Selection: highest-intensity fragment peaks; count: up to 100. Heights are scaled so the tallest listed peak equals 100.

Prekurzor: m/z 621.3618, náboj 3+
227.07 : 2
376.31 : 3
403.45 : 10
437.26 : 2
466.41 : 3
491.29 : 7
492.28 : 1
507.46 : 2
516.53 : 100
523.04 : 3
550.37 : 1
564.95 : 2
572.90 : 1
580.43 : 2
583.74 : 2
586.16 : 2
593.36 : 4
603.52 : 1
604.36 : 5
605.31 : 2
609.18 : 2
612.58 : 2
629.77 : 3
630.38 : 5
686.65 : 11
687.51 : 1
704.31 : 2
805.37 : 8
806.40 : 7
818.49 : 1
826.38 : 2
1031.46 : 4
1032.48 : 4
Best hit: (tmt)-ILYTPNTPEIN(deam)K(tmt)
Match confidence: good, 85%
Other contenders: other, speculative, 15%
Mods: a TMT 6/10/11-plex tag on the N-terminus, deamidation on N11 and a TMT 6/10/11-plex tag on K12 | Chemical formula: C80[13C]8H142N16[15N]2O25 | Calculated monoisotopic mass: 1861.0603 Da | Share of listed intensity explained: 66% | Source protein: ATP-binding cassette sub-family A member 13 (ABCA13, Q86UQ4) | Location: 3318-3329 | Measured neutral mass: 1861.064 Da
Explained peaks: {"b7++": 516.53, "b10++": 686.65, "y2": 491.29, "y3": 604.36, "b7": 1032.48, "b9++": 629.77, "y1": 376.31, "y3 M+1": 605.31, "y2 M+1": 492.28}

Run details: The sample under study is from Homo sapiens. Sample conditions: fraction: 17. The peptides result from digestion with trypsin. Data were collected with CID fragmentation on Orbitrap Fusion Lumos. Fragment tolerance: 0.5 m/z.